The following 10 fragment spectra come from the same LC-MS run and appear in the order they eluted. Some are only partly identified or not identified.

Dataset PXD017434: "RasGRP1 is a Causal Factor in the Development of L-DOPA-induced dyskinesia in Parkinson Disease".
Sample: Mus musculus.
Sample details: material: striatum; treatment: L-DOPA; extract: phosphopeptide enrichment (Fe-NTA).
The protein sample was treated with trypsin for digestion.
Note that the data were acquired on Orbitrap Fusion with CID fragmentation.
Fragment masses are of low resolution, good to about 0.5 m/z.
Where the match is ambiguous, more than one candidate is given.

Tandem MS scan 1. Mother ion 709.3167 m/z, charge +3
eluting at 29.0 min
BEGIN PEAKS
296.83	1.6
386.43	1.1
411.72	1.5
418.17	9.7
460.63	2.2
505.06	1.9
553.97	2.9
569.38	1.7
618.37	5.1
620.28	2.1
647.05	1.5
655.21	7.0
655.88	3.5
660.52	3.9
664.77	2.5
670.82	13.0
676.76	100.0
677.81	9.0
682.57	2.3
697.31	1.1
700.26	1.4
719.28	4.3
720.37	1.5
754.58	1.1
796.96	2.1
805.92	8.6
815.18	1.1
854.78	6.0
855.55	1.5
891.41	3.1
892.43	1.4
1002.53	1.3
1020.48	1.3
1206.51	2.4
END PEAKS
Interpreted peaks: 676.76 [p-H3PO4 3+], 418.17 [y4 or y8 2+], 805.92 [b13-H3PO4 2+], 655.21 [b10-H3PO4 2+], 854.78 [b13 2+], 618.37 [b8 2+], 891.41 [y9], 553.97 [b7 2+], 1206.51 [y12], 460.63 [b5 2+], 620.28 [y6], 892.43 [y9 M+1], 1020.48 [y10]
Candidate sequences: {"[TMT6plex]-RHS[Phospho]TEGEEGDVSDVGSR": "85%", "[TMT6plex]-RHST[Phospho]EGEEGDVSDVGSR": "10%"}
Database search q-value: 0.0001
Source protein: F-box only protein 41 (Fbxo41, Q6NS60)
Taxon: Mus musculus

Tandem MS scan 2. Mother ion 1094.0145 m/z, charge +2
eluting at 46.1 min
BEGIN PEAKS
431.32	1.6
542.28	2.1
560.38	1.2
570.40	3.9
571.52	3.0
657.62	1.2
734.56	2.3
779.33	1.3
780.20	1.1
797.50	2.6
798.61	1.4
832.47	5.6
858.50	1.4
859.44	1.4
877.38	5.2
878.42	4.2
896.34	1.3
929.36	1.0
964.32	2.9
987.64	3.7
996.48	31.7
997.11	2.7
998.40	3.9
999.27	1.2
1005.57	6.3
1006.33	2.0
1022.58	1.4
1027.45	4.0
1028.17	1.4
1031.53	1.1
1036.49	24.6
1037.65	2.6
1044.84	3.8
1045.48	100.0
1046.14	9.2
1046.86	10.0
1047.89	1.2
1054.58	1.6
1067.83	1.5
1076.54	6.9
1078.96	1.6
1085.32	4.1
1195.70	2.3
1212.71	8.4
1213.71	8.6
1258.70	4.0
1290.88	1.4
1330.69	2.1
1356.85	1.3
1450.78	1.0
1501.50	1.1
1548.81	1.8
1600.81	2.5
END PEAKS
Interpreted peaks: 1045.48 [p-H3PO4 2+], 1212.71 [y11], 877.38 [b6-H3PO4], 1085.32 [p-H2O 2+], 1027.45 [y9-NH3], 570.40 [y3], 987.64 [y8], 1600.81 [b14-NH3], 1195.70 [y11-NH3], 542.28 [b3-H3PO4]
Candidate sequences: {"[TMT6plex]-SRS[Phospho]PGT[Phospho]PAGEGSGSPPK[TMT6plex]": "65%", "[TMT6plex]-S[Phospho]RSPGT[Phospho]PAGEGSGSPPK[TMT6plex]": "25%", "[TMT6plex]-S[Phospho]RS[Phospho]PGTPAGEGSGSPPK[TMT6plex]": "5%"}
Source protein: Alpha-adducin (Add1, Q9QYC0)
Taxon: Mus musculus

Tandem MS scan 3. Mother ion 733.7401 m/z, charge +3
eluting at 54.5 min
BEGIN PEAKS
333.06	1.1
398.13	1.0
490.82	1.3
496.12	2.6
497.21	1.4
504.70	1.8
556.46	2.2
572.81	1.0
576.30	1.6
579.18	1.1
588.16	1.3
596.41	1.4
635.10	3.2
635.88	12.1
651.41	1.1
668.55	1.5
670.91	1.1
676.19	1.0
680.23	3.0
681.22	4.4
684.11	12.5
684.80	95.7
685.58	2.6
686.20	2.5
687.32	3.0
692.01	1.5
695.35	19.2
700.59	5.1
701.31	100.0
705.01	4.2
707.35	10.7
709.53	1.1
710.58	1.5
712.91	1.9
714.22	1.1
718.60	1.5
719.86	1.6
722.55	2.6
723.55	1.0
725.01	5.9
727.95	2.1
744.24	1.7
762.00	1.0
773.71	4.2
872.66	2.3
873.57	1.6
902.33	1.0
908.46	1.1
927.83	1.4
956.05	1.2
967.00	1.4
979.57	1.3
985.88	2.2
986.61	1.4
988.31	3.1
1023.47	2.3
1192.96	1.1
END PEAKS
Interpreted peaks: 701.31 [p-H3PO4 3+], 725.01 [y11 2+], 773.71 [y12 2+], 556.46 [b3-H3PO4], 727.95 [p-H2O 3+]
Candidate sequences: {"[TMT6plex]-TRS[Phospho]PEQPGTK[TMT6plex]PPLPR": "75%", "[TMT6plex]-TRSPEQPGT[Phospho]K[TMT6plex]PPLPR": "10%", "[TMT6plex]-T[Phospho]RSPEQPGTK[TMT6plex]PPLPR": "5%"}
Source protein: Capping protein inhibiting regulator of actin like (Cracdl, E9Q3M9)
Taxon: Mus musculus

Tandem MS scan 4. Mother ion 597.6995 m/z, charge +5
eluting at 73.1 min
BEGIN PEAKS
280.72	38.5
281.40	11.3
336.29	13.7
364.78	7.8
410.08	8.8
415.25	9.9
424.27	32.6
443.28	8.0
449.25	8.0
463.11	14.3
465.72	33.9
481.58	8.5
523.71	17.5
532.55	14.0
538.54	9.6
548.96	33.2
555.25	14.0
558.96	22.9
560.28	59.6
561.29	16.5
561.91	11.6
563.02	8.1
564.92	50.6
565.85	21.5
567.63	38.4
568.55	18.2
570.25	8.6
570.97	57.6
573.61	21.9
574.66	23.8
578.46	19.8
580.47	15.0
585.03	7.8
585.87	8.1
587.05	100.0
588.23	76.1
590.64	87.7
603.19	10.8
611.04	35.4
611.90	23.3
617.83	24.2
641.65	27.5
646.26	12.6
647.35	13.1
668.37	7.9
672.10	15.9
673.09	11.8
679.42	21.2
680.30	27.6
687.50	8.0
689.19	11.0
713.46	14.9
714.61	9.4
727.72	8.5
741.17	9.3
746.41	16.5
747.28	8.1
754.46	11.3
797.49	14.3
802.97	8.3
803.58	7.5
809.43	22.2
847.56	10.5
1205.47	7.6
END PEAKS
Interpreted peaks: 560.28 [y3], 280.72 [y3 2+], 424.27 [b7 2+], 641.65 [y14 3+], 617.83 [y13 3+], 578.46 [p-H3PO4 5+], 561.29 [y3 M+1], 746.41 [b6], 647.35 [a5 or y15-H3PO4 3+], 561.91 [y11 3+], 603.19 [b11 2+], 847.56 [b7], 570.25 [b4-H2O], 747.28 [b6 M+1], 687.50 [b13 2+], 585.03 [y13-H3PO4 3+], 1205.47 [b11]
Candidate sequences: {"[TMT6plex]-EGDGSATTDAAPATS[Phospho]PK[TMT6plex]AEEPSK[TMT6plex]": "85%", "[TMT6plex]-EGDGSATTDAAPAT[Phospho]SPK[TMT6plex]AEEPSK[TMT6plex]": "10%"}
Source protein: Neuromodulin (Gap43, P06837)
Taxon: Mus musculus

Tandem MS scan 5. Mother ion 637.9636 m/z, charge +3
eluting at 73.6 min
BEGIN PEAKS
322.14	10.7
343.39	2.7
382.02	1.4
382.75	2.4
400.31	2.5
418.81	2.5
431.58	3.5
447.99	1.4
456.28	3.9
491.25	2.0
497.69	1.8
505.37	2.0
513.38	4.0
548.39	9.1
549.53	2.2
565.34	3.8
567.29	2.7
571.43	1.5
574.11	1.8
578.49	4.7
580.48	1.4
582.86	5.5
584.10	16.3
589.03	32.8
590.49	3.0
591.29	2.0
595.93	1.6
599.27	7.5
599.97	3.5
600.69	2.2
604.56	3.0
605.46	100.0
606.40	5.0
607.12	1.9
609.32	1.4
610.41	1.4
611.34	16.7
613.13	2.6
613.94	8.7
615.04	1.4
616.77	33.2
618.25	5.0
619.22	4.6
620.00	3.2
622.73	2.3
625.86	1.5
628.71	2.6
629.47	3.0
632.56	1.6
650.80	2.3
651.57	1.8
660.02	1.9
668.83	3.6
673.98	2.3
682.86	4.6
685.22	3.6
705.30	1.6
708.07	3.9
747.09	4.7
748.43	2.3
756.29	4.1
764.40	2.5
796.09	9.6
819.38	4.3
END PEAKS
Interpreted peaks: 605.46 [p-H3PO4 3+], 611.34 [b3], 322.14 [y2], 796.09 [b11 2+], 548.39 [y4], 613.94 [b8 2+], 747.09 [b11-H3PO4 2+], 756.29 [y6], 513.38 [b3-H3PO4], 456.28 [b6-H3PO4 2+], 565.34 [b8-H3PO4 2+], 685.22 [y5], 764.40 [b5-H3PO4], 748.43 [b4], 549.53 [y4 M+1]
Candidate sequences: {"[TMT6plex]-TS[Phospho]IHNFM[Oxidation]AHPEFR": "60%", "[TMT6plex]-T[Phospho]SIHNFM[Oxidation]AHPEFR": "35%"}
Source protein: Plasma membrane calcium-transporting ATPase 2 (Atp2b2, Q9R0K7)
Taxon: Mus musculus

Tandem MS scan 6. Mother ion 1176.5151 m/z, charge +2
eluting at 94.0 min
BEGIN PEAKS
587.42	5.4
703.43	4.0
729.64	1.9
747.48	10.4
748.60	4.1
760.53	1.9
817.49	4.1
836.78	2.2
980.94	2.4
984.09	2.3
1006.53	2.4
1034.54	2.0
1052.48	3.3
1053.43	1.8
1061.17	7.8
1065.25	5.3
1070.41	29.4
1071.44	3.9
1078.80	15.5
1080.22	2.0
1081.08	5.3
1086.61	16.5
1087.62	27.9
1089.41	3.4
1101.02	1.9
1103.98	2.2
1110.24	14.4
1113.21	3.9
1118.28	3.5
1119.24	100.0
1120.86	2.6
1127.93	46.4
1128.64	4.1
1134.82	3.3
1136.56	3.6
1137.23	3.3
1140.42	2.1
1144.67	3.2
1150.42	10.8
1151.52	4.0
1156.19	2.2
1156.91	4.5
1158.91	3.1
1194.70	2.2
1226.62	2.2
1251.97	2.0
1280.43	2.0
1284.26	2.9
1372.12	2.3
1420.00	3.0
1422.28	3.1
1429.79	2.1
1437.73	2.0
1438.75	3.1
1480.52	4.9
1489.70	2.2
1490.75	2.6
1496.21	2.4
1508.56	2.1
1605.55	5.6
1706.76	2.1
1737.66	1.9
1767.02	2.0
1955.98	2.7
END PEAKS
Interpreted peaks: 1127.93 [p-H3PO4 2+], 1086.61 [y7], 747.48 [y4], 1605.55 [b12], 587.42 [y3], 748.60 [y4 M+1], 817.49 [b6-H3PO4], 703.43 [b5-H3PO4], 1437.73 [y10]
Candidate sequences: {"[TMT6plex]-SETSS[Phospho]NPSS[Phospho]PEIC[Carbamidomethyl]PNK[TMT6plex]": "25%", "[TMT6plex]-S[Phospho]ETSSNPSS[Phospho]PEIC[Carbamidomethyl]PNK[TMT6plex]": "20%", "[TMT6plex]-SETS[Phospho]SNPSS[Phospho]PEIC[Carbamidomethyl]PNK[TMT6plex]": "15%", "[TMT6plex]-SET[Phospho]SSNPSS[Phospho]PEIC[Carbamidomethyl]PNK[TMT6plex]": "10%"}

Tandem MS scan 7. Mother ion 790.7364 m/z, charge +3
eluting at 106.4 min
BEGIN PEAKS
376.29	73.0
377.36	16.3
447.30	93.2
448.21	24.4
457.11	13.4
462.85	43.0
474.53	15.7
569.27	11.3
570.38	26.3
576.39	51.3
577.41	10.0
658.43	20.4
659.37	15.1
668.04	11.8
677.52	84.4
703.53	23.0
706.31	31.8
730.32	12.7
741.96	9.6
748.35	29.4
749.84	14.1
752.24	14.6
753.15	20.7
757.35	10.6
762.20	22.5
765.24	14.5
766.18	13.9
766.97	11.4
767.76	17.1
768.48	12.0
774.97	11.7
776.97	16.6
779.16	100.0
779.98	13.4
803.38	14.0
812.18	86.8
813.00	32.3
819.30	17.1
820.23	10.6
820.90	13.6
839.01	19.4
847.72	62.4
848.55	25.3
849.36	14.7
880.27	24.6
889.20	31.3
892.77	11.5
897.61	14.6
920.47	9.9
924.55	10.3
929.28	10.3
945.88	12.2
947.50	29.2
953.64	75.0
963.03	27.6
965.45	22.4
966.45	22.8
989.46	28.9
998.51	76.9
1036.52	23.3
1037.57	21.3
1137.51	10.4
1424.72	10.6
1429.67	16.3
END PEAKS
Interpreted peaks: 447.30 [y2], 812.18 [b14 2+], 677.52 [y4], 953.64 [b17-H2O 2+], 376.29 [y1], 847.72 [b15 2+], 576.39 [y3], 889.20 [b16-H2O 2+], 748.35 [y5], 947.50 [y7], 448.21 [y2 M+1], 1036.52 [b8], 703.53 [y12 2+ or b12-H2O 2+], 965.45 [b7], 753.15 [y13 2+], 377.36 [y1 M+1], 765.24 [b5], 768.48 [b6-H3PO4], 668.04 [y11 2+], 569.27 [b9 2+], 1137.51 [b9], 577.41 [y3 M+1]
Candidate sequences: {"[TMT6plex]-TGS[Phospho]PLTVATGNDQAATEAK[TMT6plex]": "95%"}
Source protein: SH3-containing GRB2-like protein 3-interacting protein 1 (Sgip1, Q8VD37)
Taxon: Mus musculus

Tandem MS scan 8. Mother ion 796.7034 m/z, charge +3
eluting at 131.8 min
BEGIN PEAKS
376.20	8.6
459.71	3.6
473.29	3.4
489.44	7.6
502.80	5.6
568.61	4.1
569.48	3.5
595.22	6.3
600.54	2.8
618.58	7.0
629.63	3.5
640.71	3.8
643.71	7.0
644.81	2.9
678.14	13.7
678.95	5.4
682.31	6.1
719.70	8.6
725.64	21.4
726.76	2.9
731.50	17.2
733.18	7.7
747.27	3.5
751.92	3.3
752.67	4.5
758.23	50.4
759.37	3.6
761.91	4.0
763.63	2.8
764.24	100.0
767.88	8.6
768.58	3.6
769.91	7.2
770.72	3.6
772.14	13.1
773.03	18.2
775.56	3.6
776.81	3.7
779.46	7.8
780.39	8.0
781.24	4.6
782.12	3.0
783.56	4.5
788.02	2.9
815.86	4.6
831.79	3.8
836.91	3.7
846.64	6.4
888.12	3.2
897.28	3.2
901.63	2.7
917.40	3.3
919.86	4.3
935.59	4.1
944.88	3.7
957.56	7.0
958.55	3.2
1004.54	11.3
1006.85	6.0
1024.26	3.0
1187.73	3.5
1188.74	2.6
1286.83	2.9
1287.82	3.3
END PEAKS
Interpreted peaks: 764.24 [p-H3PO4 3+], 678.14 [y9 2+], 772.14 [b12-H3PO4 2+], 1004.54 [y6], 376.20 [y1], 779.46 [b5], 489.44 [y2], 595.22 [b3], 935.59 [b7-H3PO4], 761.91 [y10 2+], 836.91 [b13-H3PO4 2+], 901.63 [b14-H3PO4 2+]
Candidate sequences: {"[TMT6plex]-LDHALSS[Phospho]PSS[Phospho]PC[Carbamidomethyl]EEIK[TMT6plex]": "75%", "[TMT6plex]-LDHALSS[Phospho]PS[Phospho]SPC[Carbamidomethyl]EEIK[TMT6plex]": "10%", "[TMT6plex]-LDHALS[Phospho]SPSS[Phospho]PC[Carbamidomethyl]EEIK[TMT6plex]": "10%"}
Source protein: Phytanoyl-CoA hydroxylase-interacting protein-like (Phyhipl, Q8BGT8)
Taxon: Mus musculus

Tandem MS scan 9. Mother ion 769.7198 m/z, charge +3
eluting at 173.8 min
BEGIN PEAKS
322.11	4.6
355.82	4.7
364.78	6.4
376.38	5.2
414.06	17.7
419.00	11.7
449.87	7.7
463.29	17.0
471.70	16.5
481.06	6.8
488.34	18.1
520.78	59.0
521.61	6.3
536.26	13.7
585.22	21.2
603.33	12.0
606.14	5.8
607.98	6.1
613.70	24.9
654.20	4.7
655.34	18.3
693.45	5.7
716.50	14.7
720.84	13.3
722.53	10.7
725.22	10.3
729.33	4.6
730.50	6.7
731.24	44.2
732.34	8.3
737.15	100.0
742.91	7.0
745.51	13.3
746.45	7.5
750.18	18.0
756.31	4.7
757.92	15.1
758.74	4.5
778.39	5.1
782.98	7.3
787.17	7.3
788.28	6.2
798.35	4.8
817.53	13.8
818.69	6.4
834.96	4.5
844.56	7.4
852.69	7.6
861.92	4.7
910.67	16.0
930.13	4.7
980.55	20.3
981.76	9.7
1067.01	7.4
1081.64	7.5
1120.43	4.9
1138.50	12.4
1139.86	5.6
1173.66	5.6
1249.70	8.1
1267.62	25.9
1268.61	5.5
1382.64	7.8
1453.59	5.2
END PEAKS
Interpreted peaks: 737.15 [p-H3PO4 3+], 520.78 [b7 2+], 1267.62 [y11], 613.70 [b9 2+], 980.55 [y8], 655.34 [b10-H2O 2+], 488.34 [y4], 463.29 [b6 2+], 471.70 [b7-H3PO4 2+], 910.67 [b14 2+], 716.50 [y6], 817.53 [y7], 536.26 [b8-H3PO4 2+], 1138.50 [y10], 603.33 [y5], 1249.70 [y11-H2O], 1382.64 [y12], 1081.64 [y9], 1067.01 [b17 2+], 818.69 [y7 M+1], 1268.61 [y11 M+1], 1453.59 [y13], 654.20 [b3], 322.11 [b4-H3PO4 2+]
Candidate sequences: {"[TMT6plex]-RT[Phospho]SSIADEGTYTLDSILR": "65%", "[TMT6plex]-RTSS[Phospho]IADEGTYTLDSILR": "15%", "[TMT6plex]-RTS[Phospho]SIADEGTYTLDSILR": "15%"}
Source protein: Unconventional myosin-Va (Myo5a, Q99104)
Taxon: Mus musculus

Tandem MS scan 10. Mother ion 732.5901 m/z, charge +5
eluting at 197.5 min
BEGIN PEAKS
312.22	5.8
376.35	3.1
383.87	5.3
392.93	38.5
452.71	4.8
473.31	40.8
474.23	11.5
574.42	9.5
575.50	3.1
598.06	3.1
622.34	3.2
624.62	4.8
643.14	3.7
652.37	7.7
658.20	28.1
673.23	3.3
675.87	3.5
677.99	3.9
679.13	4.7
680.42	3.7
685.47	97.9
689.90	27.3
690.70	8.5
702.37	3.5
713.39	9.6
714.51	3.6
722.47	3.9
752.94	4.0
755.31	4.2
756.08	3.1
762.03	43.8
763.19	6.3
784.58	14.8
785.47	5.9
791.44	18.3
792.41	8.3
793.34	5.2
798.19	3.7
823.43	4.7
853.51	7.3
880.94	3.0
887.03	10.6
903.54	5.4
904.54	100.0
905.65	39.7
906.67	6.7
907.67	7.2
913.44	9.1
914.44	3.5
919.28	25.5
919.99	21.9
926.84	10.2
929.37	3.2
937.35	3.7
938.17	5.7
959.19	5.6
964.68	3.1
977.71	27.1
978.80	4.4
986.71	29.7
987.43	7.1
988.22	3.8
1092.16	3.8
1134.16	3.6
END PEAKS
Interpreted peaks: 904.54 [b6], 473.31 [y2], 905.65 [b6 M+1], 392.93 [y5 2+], 986.71 [y17-H3PO4 2+], 977.71 [b16 2+], 919.28 [y24 3+], 791.44 [b5], 784.58 [y5], 474.23 [y2 M+1], 887.03 [y23 3+], 713.39 [p-H3PO4 5+], 574.42 [y3], 792.41 [b5 M+1], 785.47 [y5 M+1], 575.50 [y3 M+1], 376.35 [y1]
Candidate sequences: {"[TMT6plex]-GLDFEIPPPSPPLNLHELSGPAEGT[Phospho]PLTPK[TMT6plex]": "45%", "[TMT6plex]-GLDFEIPPPSPPLNLHELS[Phospho]GPAEGTPLTPK[TMT6plex]": "40%"}
Source protein: SRC kinase signaling inhibitor 1 (Srcin1, Q9QWI6)
Taxon: Mus musculus